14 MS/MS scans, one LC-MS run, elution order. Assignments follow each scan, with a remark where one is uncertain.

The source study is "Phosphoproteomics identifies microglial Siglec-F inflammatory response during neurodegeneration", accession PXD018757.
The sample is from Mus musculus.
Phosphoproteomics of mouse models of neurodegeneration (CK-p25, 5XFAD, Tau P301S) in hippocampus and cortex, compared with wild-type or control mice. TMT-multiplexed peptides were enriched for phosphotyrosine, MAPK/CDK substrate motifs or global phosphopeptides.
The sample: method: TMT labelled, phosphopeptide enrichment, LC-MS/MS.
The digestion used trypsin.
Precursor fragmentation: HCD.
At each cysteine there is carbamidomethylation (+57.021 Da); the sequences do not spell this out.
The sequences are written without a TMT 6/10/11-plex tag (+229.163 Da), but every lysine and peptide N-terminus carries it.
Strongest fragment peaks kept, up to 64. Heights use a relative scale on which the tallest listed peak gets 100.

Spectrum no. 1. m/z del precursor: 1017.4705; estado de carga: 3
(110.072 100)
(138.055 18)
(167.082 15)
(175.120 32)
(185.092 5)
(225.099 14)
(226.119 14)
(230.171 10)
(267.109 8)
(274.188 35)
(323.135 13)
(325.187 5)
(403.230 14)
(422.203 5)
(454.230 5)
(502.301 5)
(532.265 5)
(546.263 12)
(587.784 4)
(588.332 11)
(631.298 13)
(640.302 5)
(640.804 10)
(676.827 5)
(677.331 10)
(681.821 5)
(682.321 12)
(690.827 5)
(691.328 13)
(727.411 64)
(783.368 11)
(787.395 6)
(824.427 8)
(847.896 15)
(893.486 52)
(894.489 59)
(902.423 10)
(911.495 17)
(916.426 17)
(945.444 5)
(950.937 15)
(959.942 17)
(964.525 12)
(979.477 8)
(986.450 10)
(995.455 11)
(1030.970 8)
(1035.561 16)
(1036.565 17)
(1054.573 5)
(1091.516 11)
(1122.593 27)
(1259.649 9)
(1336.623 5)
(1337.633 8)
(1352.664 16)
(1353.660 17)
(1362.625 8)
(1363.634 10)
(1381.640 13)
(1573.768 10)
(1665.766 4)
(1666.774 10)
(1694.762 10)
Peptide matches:
1. SRDESASETSTPSEHSAAPS[Phospho]PQVEVR - secure, 99%
Interpreted peaks: 110.072: Imm-H, 167.082: int PS-18, 175.120: y1, 185.092: int PS, 225.099: int HS, 226.119: int PQ, 230.171: cleaved tag, 267.109: int EH, 274.188: y2, 325.187: int PQV, 403.230: y3, 454.230: int PQVE, 502.301: y4, 546.263: b8(2+), 587.784: b9-18(2+), 588.332: b3, 631.298: b10-18(2+), 640.302: b10(2+), 681.821: b11-18(2+), 690.827: b11(2+), 727.411: y6, 893.486: y8-98, 894.489: y8-98 M+1, 945.444: b7-17, 964.525: y9-98, 986.450: b17-17(2+), 1035.561: y10-98, 1036.565: y10-98 M+1, 1091.516: b8, 1122.593: y11-98, 1259.649: y12-98, 1362.625: b11-18, 1363.634: b11-18 M+1

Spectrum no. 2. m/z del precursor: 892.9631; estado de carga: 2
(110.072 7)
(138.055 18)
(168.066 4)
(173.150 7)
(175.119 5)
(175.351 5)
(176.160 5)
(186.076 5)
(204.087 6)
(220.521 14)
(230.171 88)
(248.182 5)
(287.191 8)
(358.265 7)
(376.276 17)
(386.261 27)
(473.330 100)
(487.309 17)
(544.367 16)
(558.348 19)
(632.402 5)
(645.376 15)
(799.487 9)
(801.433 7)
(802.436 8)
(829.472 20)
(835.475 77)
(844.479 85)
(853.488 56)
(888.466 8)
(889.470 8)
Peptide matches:
1. GVTASSSS[Phospho]PASAPK - uncertain, 45%
2. GVTASSS[Phospho]SPASAPK - outside chance, 25%
3. GVTASS[Phospho]SSPASAPK - outside chance, 25%
Interpreted peaks under the best match: 230.171: cleaved tag, 287.191: b1, 358.265: a2, 376.276: y1, 386.261: b2, 473.330: y2, 487.309: b3, 544.367: y3, 558.348: b4, 645.376: b5, 799.487: y6, 801.433: b7-18, 888.466: b8-98, 889.470: b8-98 M+1

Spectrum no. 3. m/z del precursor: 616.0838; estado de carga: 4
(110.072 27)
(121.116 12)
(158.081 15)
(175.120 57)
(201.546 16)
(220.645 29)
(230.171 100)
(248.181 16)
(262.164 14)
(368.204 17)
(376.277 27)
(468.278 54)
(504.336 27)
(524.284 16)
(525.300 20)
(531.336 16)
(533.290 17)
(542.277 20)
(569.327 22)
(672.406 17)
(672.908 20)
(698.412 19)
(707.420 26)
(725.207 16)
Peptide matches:
1. THTPS[Phospho]PTSPKSNSPQK - favoured, 75%
2. THTPSPTS[Phospho]PKSNSPQK - outside chance, 10%
3. something unlisted - outside chance, 15%
Interpreted peaks under the best match: 110.072: Imm-H, 230.171: cleaved tag, 368.204: b5-98(2+), 376.277: y1, 468.278: b2, 504.336: y2, 569.327: b3, 672.406: y8(2+), 672.908: y8(2+) M+1

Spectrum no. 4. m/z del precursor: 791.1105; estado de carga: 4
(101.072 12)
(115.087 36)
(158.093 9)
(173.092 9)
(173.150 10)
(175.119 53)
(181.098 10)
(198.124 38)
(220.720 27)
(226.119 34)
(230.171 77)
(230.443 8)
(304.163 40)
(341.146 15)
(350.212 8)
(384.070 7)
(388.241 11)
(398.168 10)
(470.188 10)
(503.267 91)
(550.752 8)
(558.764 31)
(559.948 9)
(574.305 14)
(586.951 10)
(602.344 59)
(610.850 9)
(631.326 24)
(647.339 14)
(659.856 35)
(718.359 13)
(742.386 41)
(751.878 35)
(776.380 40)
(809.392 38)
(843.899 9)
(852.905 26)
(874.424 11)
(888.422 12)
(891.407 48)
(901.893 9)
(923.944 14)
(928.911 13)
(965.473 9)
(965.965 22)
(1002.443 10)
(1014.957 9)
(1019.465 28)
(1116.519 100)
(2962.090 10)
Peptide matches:
1. SADAGSQKDS[Phospho]DDSAATPQDETIEER - secure, 98%
Interpreted peaks: 101.072: Imm-Q, 158.093: y1-17, 173.092: int AT, 175.119: y1, 198.124: int PQ-28, 226.119: int PQ, 230.171: cleaved tag, 304.163: y2, 341.146: int PQD, 388.241: b2, 470.188: int PQDE, 503.267: b3, 558.764: y9(2+), 574.305: b4, 602.344: b8(2+), 631.326: b5, 647.339: y5, 659.856: b9(2+), 718.359: b6, 751.878: b11-98(2+), 776.380: y6, 809.392: b12-98(2+), 852.905: b13-98(2+), 888.422: b14-98(2+), 891.407: y7, 901.893: b13(2+), 923.944: b15-98(2+), 928.911: b14-17(2+), 1002.443: y8-17, 1019.465: y8, 1116.519: y9

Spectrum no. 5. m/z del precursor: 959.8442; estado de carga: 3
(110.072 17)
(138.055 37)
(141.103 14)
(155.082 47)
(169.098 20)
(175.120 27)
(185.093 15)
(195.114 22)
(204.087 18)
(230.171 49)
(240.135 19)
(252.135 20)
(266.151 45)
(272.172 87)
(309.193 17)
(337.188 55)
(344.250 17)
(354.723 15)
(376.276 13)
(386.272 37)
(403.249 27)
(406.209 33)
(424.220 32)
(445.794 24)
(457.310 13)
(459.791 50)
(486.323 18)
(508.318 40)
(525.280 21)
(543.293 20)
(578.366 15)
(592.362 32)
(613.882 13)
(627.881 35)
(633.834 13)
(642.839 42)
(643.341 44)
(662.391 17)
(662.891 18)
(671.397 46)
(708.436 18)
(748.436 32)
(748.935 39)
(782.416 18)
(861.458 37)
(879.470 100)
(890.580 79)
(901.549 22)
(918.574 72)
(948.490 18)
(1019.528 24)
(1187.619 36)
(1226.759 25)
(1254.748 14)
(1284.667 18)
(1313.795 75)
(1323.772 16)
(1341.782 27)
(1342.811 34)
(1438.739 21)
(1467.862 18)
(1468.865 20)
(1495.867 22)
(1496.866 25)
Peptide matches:
1. RAPPGPLPPAASPGPPAAS[Phospho]PPAAPSSPR - probable, 95%
Interpreted peaks: 141.103: int AP-28, 155.082: int PG, 169.098: int AP, 175.120: y1, 185.093: int SP, 195.114: int PP, 230.171: cleaved tag, 240.135: int PAA, 252.135: int PPG, 266.151: int APP, 272.172: y2, 337.188: int PPAA, 354.723: b5(2+), 386.272: b1, 403.249: b6(2+), 424.220: int PPAAS, 457.310: b2, 459.791: b7(2+), 508.318: b8(2+), 525.280: y5-18, 543.293: y5, 592.362: b10(2+), 627.881: b11(2+), 642.839: y14-98(2+), 643.341: y14-98(2+) M+1, 662.391: b12-18(2+), 662.891: b12-17(2+), 671.397: b12(2+), 708.436: b5, 748.436: b14(2+), 748.935: b14(2+) M+1, 782.416: y8, 861.458: y9-18, 879.470: y9, 890.580: a7, 901.549: b7-17, 918.574: b7, 948.490: y10-98, 1019.528: y11-98, 1187.619: y13-98, 1226.759: a11, 1254.748: b11, 1284.667: y14-98, 1313.795: a12, 1323.772: b12-18, 1341.782: b12, 1438.739: y16-98, 1467.862: a14, 1468.865: a14 M+1, 1495.867: b14, 1496.866: b14 M+1

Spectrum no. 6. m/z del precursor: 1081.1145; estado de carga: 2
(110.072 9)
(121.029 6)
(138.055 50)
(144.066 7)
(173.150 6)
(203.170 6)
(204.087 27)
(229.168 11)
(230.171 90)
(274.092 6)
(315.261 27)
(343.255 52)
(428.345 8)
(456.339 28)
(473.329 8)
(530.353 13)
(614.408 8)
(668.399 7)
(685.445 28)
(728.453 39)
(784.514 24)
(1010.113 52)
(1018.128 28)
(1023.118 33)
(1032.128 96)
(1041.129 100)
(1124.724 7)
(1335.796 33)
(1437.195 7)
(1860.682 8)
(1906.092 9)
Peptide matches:
1. LIGTAVPQRTS[Phospho]PTGPK - probable, 90%
2. LIGTAVPQRT[Phospho]SPTGPK - outside chance, 5%
Interpreted peaks under the best match: 230.171: cleaved tag, 315.261: a1, 343.255: b1, 428.345: a2, 456.339: b2, 473.329: y2, 530.353: y3, 614.408: b4, 668.399: b11-98(2+), 685.445: b5, 728.453: y5, 784.514: b6, 1032.128: parent-98(2+), 1335.796: b11-98

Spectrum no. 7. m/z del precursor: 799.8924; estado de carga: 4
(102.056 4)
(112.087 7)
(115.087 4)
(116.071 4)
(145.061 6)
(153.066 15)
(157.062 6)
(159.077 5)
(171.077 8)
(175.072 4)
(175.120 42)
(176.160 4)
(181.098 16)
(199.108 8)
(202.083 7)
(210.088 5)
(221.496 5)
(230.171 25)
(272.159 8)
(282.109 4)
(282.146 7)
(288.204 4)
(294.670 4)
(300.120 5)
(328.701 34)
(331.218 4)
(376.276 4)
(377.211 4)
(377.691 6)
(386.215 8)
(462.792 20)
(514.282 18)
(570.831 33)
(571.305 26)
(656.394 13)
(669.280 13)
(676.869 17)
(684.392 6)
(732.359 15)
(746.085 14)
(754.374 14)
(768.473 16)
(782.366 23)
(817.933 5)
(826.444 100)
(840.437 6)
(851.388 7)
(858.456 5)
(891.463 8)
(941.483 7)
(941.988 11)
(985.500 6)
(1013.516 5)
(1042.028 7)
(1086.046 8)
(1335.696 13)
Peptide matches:
1. TNS[Phospho]GISSASGGSTEPTTPDSERPAQALLR - probable, 95%
Interpreted peaks: 102.056: Imm-E, 112.087: Imm-R-17, 145.061: int SG, 157.062: int SS-18, 159.077: int SA, 175.072: int SS, 175.120: y1, 181.098: int PT-18, 199.108: int PT, 202.083: int SGG, 230.171: cleaved tag, 282.109: int PDS-18, 288.204: y2, 300.120: int PDS, 331.218: b1, 462.792: y8(2+), 514.282: b3-98, 570.831: y10(2+), 571.305: b4-98, 669.280: b4, 676.869: y12(2+), 684.392: b5-98, 754.374: a5, 768.473: y7, 782.366: b5, 817.933: y15-17(2+), 826.444: y15(2+), 851.388: b6-18, 858.456: b7-98, 941.483: y17(2+), 941.988: y17(2+) M+1, 1013.516: y19(2+), 1042.028: y20(2+), 1335.696: y12-17

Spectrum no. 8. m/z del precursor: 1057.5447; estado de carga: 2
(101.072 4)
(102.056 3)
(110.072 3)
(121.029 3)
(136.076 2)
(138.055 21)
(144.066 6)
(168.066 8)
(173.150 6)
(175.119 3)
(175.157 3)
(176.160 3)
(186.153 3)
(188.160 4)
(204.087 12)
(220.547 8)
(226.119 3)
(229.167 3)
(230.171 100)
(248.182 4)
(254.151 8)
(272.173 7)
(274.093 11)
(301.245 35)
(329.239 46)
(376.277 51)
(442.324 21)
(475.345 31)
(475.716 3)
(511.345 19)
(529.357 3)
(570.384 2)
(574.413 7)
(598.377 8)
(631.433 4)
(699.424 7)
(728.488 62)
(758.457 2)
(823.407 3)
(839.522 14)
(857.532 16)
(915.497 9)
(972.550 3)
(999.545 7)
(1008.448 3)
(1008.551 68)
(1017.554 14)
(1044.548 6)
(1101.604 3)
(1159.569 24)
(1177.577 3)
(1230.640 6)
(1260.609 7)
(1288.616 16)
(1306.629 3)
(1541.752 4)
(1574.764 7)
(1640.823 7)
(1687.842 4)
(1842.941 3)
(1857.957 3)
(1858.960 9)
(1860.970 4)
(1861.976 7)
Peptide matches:
1. VLSS[Phospho]TSEEDEPGVVK - uncertain, 60%
2. VLSST[Phospho]SEEDEPGVVK - outside chance, 15%
3. VLSSTS[Phospho]EEDEPGVVK - outside chance, 15%
4. VLS[Phospho]STSEEDEPGVVK - outside chance, 10%
Interpreted peaks under the best match: 102.056: Imm-E, 230.171: cleaved tag, 254.151: int PGV, 301.245: a1, 329.239: b1, 376.277: y1, 442.324: b2, 475.345: y2, 511.345: b3-18, 529.357: b3, 574.413: y3, 598.377: b4-98, 631.433: y4, 699.424: b5-98, 728.488: y5, 839.522: y6-18, 857.532: y6, 915.497: b7-98, 972.550: y7, 1008.551: parent-98(2+), 1044.548: b8-98, 1101.604: y8, 1159.569: b9-98, 1230.640: y9, 1288.616: b10-98, 1541.752: b13-98, 1574.764: y13-98, 1640.823: b14-98

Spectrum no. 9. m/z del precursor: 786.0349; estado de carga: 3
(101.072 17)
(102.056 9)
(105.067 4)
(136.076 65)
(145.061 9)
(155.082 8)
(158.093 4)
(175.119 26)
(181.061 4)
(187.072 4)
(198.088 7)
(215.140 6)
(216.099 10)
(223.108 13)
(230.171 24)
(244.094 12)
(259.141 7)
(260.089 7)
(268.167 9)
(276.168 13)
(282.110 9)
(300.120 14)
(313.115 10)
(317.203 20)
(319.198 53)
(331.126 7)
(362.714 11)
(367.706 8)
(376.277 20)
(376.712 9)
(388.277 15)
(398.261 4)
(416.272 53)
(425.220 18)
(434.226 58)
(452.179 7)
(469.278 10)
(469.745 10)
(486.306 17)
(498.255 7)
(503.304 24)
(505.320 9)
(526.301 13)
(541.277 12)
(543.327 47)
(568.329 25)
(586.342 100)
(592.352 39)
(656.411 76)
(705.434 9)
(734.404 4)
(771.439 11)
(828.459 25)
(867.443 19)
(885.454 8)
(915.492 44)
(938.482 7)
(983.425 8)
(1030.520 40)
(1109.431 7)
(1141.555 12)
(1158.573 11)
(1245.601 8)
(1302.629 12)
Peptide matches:
1. SVST[Phospho]PSDAGSQDSGDLGPLTR - probable, 95%
2. SVSTPS[Phospho]DAGSQDSGDLGPLTR - outside chance, 5%
Interpreted peaks under the best match: 101.072: Imm-Q, 145.061: int GS, 155.082: int GP, 158.093: y1-17, 175.119: y1, 187.072: int DA, 198.088: int SQ-18, 215.140: int LT, 216.099: int SQ, 230.171: cleaved tag, 244.094: int QD, 259.141: y2-17, 260.089: int DSG, 268.167: int LGP, 276.168: y2, 282.110: int PSD-18, 300.120: int PSD, 313.115: int SQD-18, 317.203: b1, 331.126: int SQD, 388.277: a2, 398.261: b2-18, 416.272: b2, 469.278: y4-17, 486.306: y4, 503.304: b3, 526.301: y5-17, 543.327: y5, 586.342: b4-98, 656.411: y6, 771.439: y7, 828.459: y8, 885.454: b7-98, 915.492: y9, 983.425: b7, 1030.520: y10, 1141.555: y11-17, 1158.573: y11, 1245.601: y12, 1302.629: y13

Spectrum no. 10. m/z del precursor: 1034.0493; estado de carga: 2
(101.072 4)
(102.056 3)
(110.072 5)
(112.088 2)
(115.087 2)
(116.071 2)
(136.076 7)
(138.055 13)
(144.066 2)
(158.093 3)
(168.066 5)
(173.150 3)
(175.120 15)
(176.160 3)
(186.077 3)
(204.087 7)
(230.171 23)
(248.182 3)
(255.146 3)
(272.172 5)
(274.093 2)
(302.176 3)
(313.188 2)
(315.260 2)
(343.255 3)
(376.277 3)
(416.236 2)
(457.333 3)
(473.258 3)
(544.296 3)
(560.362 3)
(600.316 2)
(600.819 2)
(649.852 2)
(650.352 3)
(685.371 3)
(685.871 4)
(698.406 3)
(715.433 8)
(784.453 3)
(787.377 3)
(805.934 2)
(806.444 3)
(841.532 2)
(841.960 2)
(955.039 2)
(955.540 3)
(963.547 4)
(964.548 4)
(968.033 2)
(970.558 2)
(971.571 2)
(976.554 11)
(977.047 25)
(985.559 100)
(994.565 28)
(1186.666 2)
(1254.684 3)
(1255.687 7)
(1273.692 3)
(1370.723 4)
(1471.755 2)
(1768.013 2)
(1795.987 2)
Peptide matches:
1. LRTDS[Phospho]QSEAVAIQAIR - uncertain, 60%
2. LRTDSQS[Phospho]EAVAIQAIR - outside chance, 30%
Interpreted peaks under the best match: 101.072: Imm-Q, 102.056: Imm-E, 112.088: Imm-R-17, 158.093: y1-17, 175.120: y1, 230.171: cleaved tag, 315.260: a1, 343.255: b1, 600.316: b9-98(2+), 600.819: b9-98(2+) M+1, 649.852: b10-98(2+), 650.352: b10-98(2+) M+1, 685.371: b11-98(2+), 685.871: b11-98(2+) M+1, 698.406: b4-17, 715.433: b4, 784.453: b5-98, 805.934: b13-98(2+), 841.532: y8, 1254.684: y12-98

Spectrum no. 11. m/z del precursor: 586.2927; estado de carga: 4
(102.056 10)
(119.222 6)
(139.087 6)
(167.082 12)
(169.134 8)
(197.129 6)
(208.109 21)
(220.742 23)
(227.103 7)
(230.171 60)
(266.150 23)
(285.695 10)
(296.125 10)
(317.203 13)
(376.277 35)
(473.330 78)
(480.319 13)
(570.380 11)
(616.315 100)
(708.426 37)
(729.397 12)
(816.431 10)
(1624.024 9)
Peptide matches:
1. SPSDLSPES[Phospho]PVLSS[Phospho]PPK - uncertain, 40%
2. SPSDLSPESPVLS[Phospho]S[Phospho]PPK - outside chance, 20%
3. SPSDLSPES[Phospho]PVLS[Phospho]SPPK - outside chance, 15%
4. SPSDLS[Phospho]PESPVLSS[Phospho]PPK - outside chance, 5%
5. something unlisted - outside chance, 20%
Interpreted peaks under the best match: 102.056: Imm-E, 169.134: int PV-28, 197.129: int PV, 227.103: int PE, 230.171: cleaved tag, 285.695: y3(2+), 317.203: b1, 376.277: y1, 473.330: y2, 570.380: y3, 616.315: b4, 729.397: b5, 816.431: b6

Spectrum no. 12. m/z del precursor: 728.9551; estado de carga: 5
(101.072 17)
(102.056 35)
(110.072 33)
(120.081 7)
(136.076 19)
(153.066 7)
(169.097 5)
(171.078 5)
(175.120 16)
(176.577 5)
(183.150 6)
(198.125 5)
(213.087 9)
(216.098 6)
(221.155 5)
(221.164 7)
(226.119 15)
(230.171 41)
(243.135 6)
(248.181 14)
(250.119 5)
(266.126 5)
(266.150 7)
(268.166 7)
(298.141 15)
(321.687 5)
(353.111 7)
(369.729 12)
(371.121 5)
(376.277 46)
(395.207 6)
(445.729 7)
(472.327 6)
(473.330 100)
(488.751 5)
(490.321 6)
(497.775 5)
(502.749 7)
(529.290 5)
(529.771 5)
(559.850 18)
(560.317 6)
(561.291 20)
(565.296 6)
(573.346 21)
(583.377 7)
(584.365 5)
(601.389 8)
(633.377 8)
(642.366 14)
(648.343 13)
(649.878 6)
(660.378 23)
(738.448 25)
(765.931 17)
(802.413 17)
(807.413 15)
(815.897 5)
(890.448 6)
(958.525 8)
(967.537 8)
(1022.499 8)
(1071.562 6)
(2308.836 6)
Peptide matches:
1. LTESM[Oxidation]TNVLEGDSM[Oxidation]DQDVES[Phospho]PVAIHQPK - favoured, 80%
2. something unlisted - outside chance, 20%
Interpreted peaks: 101.072: Imm-Q, 102.056: Imm-E, 110.072: Imm-H, 198.125: int QP-28, 216.098: int TN, 226.119: int QP, 230.171: cleaved tag, 243.135: int LE, 266.126: int HQ, 268.166: int PVA, 369.729: y4(2+), 376.277: y1, 473.330: y2, 559.850: y8(2+), 573.346: b3, 583.377: y3-18, 584.365: y3-17, 601.389: y3, 642.366: b4-18, 660.378: b4, 738.448: y4, 765.931: y12-98(2+), 807.413: b5, 890.448: b6-18, 1022.499: b7

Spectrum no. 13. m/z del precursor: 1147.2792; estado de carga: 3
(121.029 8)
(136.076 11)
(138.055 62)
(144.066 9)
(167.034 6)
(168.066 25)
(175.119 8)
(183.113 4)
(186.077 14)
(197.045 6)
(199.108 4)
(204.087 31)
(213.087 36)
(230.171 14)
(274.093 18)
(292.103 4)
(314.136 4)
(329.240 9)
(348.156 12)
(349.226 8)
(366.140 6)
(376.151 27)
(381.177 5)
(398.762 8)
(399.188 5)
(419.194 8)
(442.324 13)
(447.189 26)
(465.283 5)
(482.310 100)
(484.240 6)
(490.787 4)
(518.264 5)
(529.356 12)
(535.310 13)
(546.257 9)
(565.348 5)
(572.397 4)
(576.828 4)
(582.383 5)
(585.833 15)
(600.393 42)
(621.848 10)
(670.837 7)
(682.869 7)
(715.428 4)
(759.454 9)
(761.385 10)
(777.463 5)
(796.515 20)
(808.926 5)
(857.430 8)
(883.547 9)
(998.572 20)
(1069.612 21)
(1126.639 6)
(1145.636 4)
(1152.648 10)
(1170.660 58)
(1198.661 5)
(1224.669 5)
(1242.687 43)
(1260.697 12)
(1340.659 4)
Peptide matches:
1. VISAPVSDATPDYAVVTALPPTSTPPT[Phospho]PPLR - probable, 85%
2. VISAPVSDATPDYAVVTALPPTST[Phospho]PPTPPLR - outside chance, 5%
Interpreted peaks under the best match: 136.076: Imm-Y, 175.119: y1, 199.108: int TP, 213.087: int PD, 230.171: cleaved tag, 314.136: int TPD, 329.240: b1, 376.151: int PDY, 399.188: int PVSD, 442.324: b2, 447.189: int PDYA, 465.283: y4-17, 482.310: y4, 484.240: int PPTST, 529.356: b3, 546.257: int PDYAV, 565.348: y5-98, 572.397: a4, 582.383: b4-18, 600.393: b4, 621.848: y12-98(2+), 670.837: y12(2+), 759.454: y7-98, 796.515: b6, 857.430: y7, 883.547: b7, 998.572: b8, 1069.612: b9, 1145.636: y11-98, 1152.648: b10-18, 1170.660: b10, 1242.687: y12-98, 1340.659: y12

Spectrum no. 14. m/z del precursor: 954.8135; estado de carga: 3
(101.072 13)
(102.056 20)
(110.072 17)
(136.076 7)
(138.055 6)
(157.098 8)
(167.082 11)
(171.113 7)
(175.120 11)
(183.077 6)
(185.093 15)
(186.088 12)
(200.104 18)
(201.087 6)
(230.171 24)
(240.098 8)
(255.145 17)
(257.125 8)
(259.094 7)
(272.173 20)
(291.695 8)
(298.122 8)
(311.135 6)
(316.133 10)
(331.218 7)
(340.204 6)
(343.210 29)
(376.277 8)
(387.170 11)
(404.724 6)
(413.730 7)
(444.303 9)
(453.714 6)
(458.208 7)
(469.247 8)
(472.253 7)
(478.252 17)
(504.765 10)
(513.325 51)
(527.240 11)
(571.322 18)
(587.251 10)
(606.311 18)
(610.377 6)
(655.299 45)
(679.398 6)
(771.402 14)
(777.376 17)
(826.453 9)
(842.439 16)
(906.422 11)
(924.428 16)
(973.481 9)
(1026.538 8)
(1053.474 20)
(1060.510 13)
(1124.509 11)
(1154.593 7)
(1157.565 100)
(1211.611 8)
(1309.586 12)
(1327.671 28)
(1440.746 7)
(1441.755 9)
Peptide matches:
1. TLS[Phospho]PSEEAQGLLGLPSMAAEVEAPR - secure, 99%
Interpreted peaks: 101.072: Imm-Q, 102.056: Imm-E, 157.098: int PS-28, 167.082: int PS-18, 171.113: int GL, 175.120: y1, 183.077: int EA-18, 185.093: int PS, 186.088: int QG, 200.104: int AQ, 201.087: int EA, 230.171: cleaved tag, 255.145: y2-17, 257.125: int AQG, 259.094: int EE, 272.173: y2, 298.122: int PSM-18, 316.133: int PSM, 331.218: b1, 343.210: y3, 387.170: int PSMA, 444.303: b2, 458.208: int PSMAA, 472.253: y4, 513.325: b3-98, 571.322: y5, 587.251: int PSMAAE, 610.377: b4-98, 771.402: y7, 777.376: b5-18, 826.453: b6-98, 842.439: y8, 906.422: b6-18, 924.428: b6, 973.481: y9, 1026.538: b8-98, 1053.474: b7, 1060.510: y10, 1124.509: b8, 1154.593: b9-98, 1157.565: y11, 1211.611: b10-98, 1309.586: b10, 1327.671: y13, 1440.746: y14, 1441.755: y14 M+1